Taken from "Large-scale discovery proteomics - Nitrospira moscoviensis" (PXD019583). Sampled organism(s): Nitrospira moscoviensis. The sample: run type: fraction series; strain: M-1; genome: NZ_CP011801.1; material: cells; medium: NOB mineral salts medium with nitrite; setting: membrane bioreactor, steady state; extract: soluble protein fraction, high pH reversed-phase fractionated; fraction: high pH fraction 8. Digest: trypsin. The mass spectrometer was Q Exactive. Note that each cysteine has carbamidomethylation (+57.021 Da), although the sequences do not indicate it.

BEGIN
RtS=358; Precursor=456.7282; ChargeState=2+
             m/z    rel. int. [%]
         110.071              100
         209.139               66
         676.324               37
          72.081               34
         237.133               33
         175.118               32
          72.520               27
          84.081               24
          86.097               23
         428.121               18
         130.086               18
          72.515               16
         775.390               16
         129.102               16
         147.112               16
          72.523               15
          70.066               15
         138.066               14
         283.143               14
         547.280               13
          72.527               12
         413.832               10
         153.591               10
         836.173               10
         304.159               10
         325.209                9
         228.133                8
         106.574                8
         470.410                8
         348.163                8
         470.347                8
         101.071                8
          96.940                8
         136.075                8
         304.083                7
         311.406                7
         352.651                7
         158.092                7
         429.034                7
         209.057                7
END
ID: HVEGLSDR
Confidence: 0.99
Modifications: none | Formula: C37H61N13O14 | Intensity explained: 51% | Backbone bonds with an ion: 4 of 7 | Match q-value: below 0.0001 | Source protein: Bifunctional uridylyltransferase/uridylyl-removing enzyme (glnD, A0A0K2GAR8) | Location: 396-403
Peak assignments:
175.118,y1
547.280,y5
676.324,y6
775.390,y7
237.133,b2
158.092,y1-NH3
348.163,b3-H2O
209.139,a2
72.081,V immonium
86.097,L/I immonium
110.071,H immonium